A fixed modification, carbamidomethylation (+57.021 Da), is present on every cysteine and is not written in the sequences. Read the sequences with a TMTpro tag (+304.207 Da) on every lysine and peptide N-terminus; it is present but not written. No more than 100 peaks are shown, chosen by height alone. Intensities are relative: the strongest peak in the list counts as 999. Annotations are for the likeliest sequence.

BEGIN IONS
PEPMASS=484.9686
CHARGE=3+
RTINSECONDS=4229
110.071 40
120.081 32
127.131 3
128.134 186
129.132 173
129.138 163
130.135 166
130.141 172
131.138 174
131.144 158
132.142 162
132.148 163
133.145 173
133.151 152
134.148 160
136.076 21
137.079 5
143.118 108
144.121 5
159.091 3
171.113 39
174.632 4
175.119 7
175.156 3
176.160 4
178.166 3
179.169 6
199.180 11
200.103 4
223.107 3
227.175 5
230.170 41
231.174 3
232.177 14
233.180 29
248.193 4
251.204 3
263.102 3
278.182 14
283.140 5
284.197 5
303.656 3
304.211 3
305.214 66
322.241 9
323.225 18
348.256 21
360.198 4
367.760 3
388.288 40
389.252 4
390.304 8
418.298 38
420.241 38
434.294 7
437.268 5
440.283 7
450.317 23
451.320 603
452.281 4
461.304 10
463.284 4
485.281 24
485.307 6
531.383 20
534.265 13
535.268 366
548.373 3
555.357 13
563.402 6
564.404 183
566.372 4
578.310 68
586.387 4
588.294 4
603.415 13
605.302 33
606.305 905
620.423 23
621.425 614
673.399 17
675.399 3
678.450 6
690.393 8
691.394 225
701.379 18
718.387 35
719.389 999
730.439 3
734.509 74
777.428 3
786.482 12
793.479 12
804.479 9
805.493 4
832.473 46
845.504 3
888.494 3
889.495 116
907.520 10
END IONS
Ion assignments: 451.32 is y1 +K, 564.40 is y2 +L, 621.43 is y3 +G, 734.51 is y4 +I, 367.76 is y4++, 420.24 is b1 +D, 535.27 is b2 +D, 606.31 is b3 +A, 719.39 is b4 +L, 832.47 is b5 +I, 889.50 is b6 +G, 434.29 is y1-NH3, 603.42 is y3-H2O, 588.29 is b3-H2O, 701.38 is b4-H2O, 578.31 is a3, 691.39 is a4, 804.48 is a5, 143.12 is IG-CO internal, 171.11 is IG internal, 199.18 is LI-CO internal, 227.18 is LI internal, 284.20 is LIG internal, 305.21 is whole tag, 127.13 is reporter, 128.13 is reporter, 129.13 is reporter, 129.14 is reporter, 130.14 is reporter, 130.14 is reporter, 131.14 is reporter, 131.14 is reporter, 132.14 is reporter, 132.15 is reporter, 133.15 is reporter, 133.15 is reporter, 134.15 is reporter, 144.12 is IG-CO internal isotope
Possible peptides:
1) DDALIGLK (confidence 0.99)
Mods: only the fixed ones; Elemental formula: C53[13C]14H115N11[15N]4O19; Error: -0.3 ppm; Bonds covered: 7 of 7; From protein: 4-hydroxybenzoate polyprenyltransferase, mitochondrial (Coq2, Q499N4); Precursor neutral mass: 1451.884 Da; Residues the ladder does not order: none

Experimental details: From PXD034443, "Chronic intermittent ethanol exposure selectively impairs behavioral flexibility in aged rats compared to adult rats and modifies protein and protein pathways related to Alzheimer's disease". This one is from Rattus norvegicus. Sample conditions: material: hippocampus; time: aged (70 weeks old at start); tmt mix: ethanol gavage and water gavage rats; fraction: 2. Proteins were proteolysed with trypsin. The spectra were recorded on Q Exactive HF.